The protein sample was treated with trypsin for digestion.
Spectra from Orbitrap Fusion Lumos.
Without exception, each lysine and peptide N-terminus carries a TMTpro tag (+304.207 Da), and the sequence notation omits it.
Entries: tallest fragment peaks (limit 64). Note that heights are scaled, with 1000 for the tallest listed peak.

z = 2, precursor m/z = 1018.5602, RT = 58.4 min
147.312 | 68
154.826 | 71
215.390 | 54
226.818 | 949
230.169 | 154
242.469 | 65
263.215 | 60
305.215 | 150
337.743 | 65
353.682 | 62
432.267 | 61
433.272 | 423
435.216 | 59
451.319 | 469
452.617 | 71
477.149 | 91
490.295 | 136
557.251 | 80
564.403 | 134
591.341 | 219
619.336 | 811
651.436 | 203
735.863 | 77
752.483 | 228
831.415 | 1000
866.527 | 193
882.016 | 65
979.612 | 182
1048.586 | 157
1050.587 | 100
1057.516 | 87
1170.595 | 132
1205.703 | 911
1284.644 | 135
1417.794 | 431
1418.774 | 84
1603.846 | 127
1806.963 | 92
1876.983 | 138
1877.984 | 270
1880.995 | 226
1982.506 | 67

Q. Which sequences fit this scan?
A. QGEPDPELNTSLK
Confidence: 0.99

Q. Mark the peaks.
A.
305.215 → cleaved tag
433.272 → b1
451.319 → y1
490.295 → b2
564.403 → y2
591.341 → a3
619.336 → b3
651.436 → y3
752.483 → y4
831.415 → b5
866.527 → y5
979.612 → y6
1057.516 → b7
1170.595 → b8
1205.703 → y8
1284.644 → b9
1417.794 → y10
1603.846 → y12

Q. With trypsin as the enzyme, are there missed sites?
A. No site was missed.

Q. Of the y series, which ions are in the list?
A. y1, y2, y3, y4, y5, y6, y8, y10 and y12.

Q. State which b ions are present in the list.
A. b1, b2, b3, b5, b7, b8 and b9.

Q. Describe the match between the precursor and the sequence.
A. -1.2 ppm, based on a calculated m/z of 1018.5614.